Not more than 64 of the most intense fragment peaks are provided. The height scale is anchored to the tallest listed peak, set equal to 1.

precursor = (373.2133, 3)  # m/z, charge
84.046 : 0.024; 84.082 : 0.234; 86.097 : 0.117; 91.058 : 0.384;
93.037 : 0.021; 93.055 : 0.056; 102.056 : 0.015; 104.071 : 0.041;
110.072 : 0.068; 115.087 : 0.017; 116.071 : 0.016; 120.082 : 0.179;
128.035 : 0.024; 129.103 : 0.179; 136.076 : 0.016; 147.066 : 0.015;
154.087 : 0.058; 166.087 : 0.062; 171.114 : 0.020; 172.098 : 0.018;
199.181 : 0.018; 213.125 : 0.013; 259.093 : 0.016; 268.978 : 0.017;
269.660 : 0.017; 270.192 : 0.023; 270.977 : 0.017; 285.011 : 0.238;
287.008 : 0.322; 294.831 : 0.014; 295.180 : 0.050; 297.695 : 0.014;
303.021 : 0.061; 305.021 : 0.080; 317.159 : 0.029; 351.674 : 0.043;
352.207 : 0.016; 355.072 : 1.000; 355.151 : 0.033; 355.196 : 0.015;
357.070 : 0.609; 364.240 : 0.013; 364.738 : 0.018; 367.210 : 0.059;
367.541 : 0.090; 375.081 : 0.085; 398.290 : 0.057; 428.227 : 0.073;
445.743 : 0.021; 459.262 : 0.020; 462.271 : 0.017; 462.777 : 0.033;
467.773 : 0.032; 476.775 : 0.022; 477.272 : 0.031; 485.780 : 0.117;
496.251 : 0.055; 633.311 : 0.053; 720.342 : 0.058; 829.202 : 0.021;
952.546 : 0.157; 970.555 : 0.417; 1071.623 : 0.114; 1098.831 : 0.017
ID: RLKSHRSSF (secure, 99%)
Mods: none
Calculated mass: 1116.6152 Da
Error: +2.5 ppm
Explained intensity: 23%
From protein: Serine/threonine-protein kinase SIK2 (SIK2, Q9H0K1)
Neutral mass: 1116.618 Da
Annotated peaks:
  166.087 y1
  496.251 y4
  633.311 y5
  317.159 y5(2+)
  720.342 y6
  270.192 b2
  398.290 b3
  952.546 b8
  476.775 b8(2+)
  351.674 y6-H2O(2+)
  467.773 b8-H2O(2+)
  367.210 precursor-H2O(3+)
  367.541 precursor-NH3(3+)
  84.082 immonium K-NH3
  86.097 immonium L/I
  110.072 immonium H
  120.082 immonium F

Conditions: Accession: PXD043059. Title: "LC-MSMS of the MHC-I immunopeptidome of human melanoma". Material from Homo sapiens was analysed. Sample conditions: extract: MHC class I immunoprecipitated peptides. Protease digestion: not performed. What were the spectra measured on? orbitrap.